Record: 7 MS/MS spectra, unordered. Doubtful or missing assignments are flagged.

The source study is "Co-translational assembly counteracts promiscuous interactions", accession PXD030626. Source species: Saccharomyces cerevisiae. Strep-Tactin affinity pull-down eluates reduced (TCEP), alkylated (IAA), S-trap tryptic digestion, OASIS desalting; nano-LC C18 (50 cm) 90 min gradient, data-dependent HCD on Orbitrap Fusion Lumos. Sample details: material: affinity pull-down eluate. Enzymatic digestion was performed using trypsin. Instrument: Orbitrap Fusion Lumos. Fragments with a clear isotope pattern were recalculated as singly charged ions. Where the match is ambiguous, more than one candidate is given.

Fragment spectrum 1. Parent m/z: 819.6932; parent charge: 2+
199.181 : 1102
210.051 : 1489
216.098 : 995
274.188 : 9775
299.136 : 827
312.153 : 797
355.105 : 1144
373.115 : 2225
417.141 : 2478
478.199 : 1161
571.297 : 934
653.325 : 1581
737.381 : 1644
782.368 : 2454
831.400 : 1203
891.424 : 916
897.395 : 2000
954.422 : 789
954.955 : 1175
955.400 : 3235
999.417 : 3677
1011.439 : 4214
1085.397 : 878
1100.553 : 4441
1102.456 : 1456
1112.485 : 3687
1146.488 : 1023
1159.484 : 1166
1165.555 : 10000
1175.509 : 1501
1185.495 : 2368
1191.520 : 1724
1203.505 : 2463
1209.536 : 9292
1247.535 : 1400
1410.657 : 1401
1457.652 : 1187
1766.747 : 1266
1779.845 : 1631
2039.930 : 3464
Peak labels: none
Assignment: not identified
Neutral mass: 1637.372 Da

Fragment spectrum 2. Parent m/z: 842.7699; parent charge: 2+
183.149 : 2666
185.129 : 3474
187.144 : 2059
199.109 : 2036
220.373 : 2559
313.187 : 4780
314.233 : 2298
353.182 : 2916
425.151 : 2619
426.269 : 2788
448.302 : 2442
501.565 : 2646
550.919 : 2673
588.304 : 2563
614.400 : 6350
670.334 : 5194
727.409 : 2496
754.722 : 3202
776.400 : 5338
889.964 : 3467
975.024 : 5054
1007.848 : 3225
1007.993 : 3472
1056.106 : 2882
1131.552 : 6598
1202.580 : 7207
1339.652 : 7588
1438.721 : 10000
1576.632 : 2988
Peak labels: none
Assignment: not identified
Neutral mass: 1683.525 Da

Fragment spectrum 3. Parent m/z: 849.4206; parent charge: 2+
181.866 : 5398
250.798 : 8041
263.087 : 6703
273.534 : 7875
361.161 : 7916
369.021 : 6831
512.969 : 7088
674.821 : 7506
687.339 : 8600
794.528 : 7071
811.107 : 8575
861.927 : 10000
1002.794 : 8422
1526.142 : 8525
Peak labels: none
Assignment: no confident match
Neutral mass: 1696.827 Da

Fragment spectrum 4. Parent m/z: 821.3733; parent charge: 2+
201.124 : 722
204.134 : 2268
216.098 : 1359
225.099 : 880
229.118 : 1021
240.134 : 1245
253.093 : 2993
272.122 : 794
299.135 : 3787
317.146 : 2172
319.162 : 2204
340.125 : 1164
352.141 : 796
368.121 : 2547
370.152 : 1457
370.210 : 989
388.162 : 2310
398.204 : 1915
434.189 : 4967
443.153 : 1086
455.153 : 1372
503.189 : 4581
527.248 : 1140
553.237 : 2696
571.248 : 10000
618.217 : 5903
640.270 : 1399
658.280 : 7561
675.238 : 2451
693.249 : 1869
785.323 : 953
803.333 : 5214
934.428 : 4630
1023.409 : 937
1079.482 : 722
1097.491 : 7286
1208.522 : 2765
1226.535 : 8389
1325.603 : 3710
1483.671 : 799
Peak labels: none
Assignment: no reliable match
Neutral mass: 1640.732 Da

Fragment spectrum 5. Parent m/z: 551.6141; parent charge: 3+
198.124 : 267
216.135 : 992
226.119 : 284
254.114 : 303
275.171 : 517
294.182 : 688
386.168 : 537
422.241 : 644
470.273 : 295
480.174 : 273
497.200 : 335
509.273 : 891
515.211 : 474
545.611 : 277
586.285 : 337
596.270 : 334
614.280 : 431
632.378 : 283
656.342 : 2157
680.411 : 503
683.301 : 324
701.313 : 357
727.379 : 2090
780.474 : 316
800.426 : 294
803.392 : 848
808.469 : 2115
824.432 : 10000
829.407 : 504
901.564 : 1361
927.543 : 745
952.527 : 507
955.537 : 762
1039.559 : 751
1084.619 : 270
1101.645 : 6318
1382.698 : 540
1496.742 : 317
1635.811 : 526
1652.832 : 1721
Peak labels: none
Assignment: not identified
Neutral mass: 1651.820 Da

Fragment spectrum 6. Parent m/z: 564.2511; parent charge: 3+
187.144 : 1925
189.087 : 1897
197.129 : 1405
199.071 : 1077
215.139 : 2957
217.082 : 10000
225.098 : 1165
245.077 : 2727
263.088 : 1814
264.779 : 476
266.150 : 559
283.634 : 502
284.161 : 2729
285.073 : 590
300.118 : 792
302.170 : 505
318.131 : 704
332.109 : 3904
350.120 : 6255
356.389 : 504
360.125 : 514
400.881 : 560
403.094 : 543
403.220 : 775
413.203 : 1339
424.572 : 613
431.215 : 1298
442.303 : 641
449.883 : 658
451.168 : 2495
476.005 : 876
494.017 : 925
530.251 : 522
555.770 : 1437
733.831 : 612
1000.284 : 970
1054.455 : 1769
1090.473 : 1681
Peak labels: none
Assignment: unassigned
Neutral mass: 1689.731 Da

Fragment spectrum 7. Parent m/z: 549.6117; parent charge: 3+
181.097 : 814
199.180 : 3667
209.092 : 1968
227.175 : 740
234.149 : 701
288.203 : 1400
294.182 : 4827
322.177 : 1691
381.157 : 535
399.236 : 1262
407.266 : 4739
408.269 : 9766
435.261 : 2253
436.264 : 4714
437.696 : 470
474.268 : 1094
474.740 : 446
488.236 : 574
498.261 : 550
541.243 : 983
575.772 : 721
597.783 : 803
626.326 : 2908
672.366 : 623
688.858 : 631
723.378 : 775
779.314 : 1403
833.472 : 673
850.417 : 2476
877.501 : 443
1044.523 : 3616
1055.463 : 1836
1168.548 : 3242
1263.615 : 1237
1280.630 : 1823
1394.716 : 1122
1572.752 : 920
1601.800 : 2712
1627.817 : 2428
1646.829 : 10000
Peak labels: none
Assignment: no confident match
Neutral mass: 1645.813 Da